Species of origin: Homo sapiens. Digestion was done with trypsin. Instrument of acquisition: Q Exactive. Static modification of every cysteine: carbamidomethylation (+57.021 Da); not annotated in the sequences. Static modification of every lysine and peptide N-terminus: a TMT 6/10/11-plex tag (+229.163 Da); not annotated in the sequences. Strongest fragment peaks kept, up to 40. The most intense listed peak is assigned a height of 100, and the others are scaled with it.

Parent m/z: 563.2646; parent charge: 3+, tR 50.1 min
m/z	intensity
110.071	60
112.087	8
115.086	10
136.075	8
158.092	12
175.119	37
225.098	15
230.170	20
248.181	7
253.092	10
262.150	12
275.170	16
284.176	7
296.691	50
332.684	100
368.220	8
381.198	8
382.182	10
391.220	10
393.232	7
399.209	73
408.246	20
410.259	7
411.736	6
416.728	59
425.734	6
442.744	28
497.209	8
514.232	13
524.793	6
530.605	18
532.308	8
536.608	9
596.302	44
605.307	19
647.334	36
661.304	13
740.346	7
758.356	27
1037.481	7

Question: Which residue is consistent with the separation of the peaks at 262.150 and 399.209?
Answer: Spacing 137.059 -> histidine (H), residue mass 137.059.

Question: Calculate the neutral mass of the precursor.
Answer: Subtract 1.00728 from the m/z and multiply the result by 3: 1686.772 Da.

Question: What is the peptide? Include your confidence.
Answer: YRDVS(+79.97)PFDHSR
P(correct): 99%

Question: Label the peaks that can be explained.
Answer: 110.07 = imm H, 112.09 = imm R-NH3, 136.08 = imm Y, 158.09 = y1-NH3, 175.12 = y1, 225.10 = int. HS, 230.17 = whole tag, 253.09 = int. DH, 262.15 = y2, 275.17 = b2^2+, 332.68 = b3^2+, 381.20 = y3-H2O, 382.18 = y3-NH3, 393.23 = b1, 399.21 = y3, 416.73 = b5-H3PO4^2+, 497.21 = y4-NH3, 514.23 = y4, 530.61 = p-H3PO4^3+, 532.31 = b2-NH3, 596.30 = b8-H3PO4^2+, 647.33 = b3-NH3, 661.30 = y5, 740.35 = y6-H2O, 758.36 = y6

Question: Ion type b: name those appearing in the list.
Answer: b1, b2 and b3.

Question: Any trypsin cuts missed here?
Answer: The number of missed sites is 1: after R2.

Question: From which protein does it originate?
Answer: Tyrosine-protein phosphatase non-receptor type 1 (PTPN1, P18031), residues 46 to 56.

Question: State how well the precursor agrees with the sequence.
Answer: m/z (calc) = 563.2646; error = +0.1 ppm.